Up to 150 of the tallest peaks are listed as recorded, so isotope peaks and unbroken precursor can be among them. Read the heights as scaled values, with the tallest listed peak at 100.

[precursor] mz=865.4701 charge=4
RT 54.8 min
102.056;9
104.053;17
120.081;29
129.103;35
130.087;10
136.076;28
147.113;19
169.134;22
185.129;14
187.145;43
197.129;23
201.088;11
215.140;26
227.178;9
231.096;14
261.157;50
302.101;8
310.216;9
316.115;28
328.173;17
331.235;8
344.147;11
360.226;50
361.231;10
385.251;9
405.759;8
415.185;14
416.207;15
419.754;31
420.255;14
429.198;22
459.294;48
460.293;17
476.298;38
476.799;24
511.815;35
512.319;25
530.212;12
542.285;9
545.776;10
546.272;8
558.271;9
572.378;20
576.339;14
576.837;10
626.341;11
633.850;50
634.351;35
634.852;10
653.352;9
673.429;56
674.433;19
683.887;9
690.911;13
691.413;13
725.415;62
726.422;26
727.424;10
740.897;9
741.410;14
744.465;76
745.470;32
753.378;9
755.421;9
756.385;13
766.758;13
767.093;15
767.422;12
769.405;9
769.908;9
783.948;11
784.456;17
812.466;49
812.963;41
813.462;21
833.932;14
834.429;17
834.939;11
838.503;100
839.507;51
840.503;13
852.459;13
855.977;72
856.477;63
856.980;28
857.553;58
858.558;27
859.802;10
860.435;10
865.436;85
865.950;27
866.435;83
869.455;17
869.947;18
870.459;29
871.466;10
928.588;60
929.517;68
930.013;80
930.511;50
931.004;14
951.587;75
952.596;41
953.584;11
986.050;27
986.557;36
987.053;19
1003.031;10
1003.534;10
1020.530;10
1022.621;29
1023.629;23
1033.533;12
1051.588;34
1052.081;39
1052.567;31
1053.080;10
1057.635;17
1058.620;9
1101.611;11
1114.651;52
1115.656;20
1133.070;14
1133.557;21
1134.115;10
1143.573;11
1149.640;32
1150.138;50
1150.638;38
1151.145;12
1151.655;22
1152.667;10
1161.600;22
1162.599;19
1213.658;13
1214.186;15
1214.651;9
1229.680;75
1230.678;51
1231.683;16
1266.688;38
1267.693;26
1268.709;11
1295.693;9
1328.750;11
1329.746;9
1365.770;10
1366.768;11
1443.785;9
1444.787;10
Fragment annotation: 147.113 = y1 +K; 331.235 = y3 +LA; 690.911 = y12^2; 755.421 = y13^2 +E; 783.948 = y14^2 +G; 812.466 = y15^2 +G; 855.977 = y16^2 +S; 929.517 = y17^2 +F; 986.050 = y18^2 +L; 1051.588 = y19^2 +M; 1149.640 = y21^2 +PV; 766.758 = y21^3; 1213.658 = y23^2 +GA; 215.140 = b2 +TI; 558.271 = b5 +IDD; 870.459 = b8 +LAQ; 1033.533 = b9 +Y; 1161.600 = b11 +GA; 129.103 = y1-H2O; 130.087 = y1-NH3; 197.129 = b2-H2O; 310.216 = b3-H2O; 653.352 = b6-H2O; 852.459 = b8-H2O; 1143.573 = b11-H2O; 187.145 = a2; 328.173 = PVM internal; 344.147 = IDD internal; 415.185 = DDLA internal; 102.056 = imm. E; 104.053 = imm. M; 120.081 = imm. F; 136.076 = imm. Y; 691.413 = y12^2 M+1; 767.093 = y21^3 M+1; 767.422 = y21^3 M+2; 784.456 = y14^2 M+1; 812.963 = y15^2 M+1; 813.462 = y15^2 M+2; 856.477 = y16^2 M+1; 856.980 = y16^2 M+2; 871.466 = b8 M+1; 930.013 = y17^2 M+1; 930.511 = y17^2 M+2; 931.004 = y17^2 M+3; 986.557 = y18^2 M+1; 987.053 = y18^2 M+2; 1052.081 = y19^2 M+1; 1150.138 = y21^2 M+1; 1150.638 = y21^2 M+2; 1151.145 = y21^2 M+3; 1162.599 = b11 M+1
Interpretation: TIIDDLAQYGAPVMLFSGGEPLVRQDLVELAK (90%)
Elemental formula: C156H252N38O48S; Precursor mass error: +10.0 ppm; Cleavages seen: 15 of 31; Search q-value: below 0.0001; Protein: Pre-heme d1 synthase (DVU_0857, Q72DS2); Species: Nitratidesulfovibrio vulgaris
Looks chimeric with: MQRPLVIIAEDVDGEALATLVVNK, 3+, precursor 865.49. Ions: 261.157 = y2; 360.226 = y3; 416.207 = b3; 459.294 = y4; 572.378 = y5; 673.429 = y6; 725.415 = b6; 744.465 = y7; 838.503 = b7; 857.553 = y8; 928.588 = y9; 951.587 = b8; 1022.621 = b9; 1057.635 = y10; 1114.651 = y11; 1229.680 = y12; 1266.688 = b11; 1328.750 = y13; 1365.770 = b12; 1443.785 = y14

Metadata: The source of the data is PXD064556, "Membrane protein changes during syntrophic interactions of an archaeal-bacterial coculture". Organisms in this study: Nitratidesulfovibrio vulgaris str. Hildenborough and Methanococcus maripaludis S2. Sample details: material: whole cells; medium: CCMA medium, anaerobic, 37 °C; time: stationary phase. Enzymatic digestion was performed using trypsin. How were the spectra acquired? On Orbitrap Exploris 480, using HCD.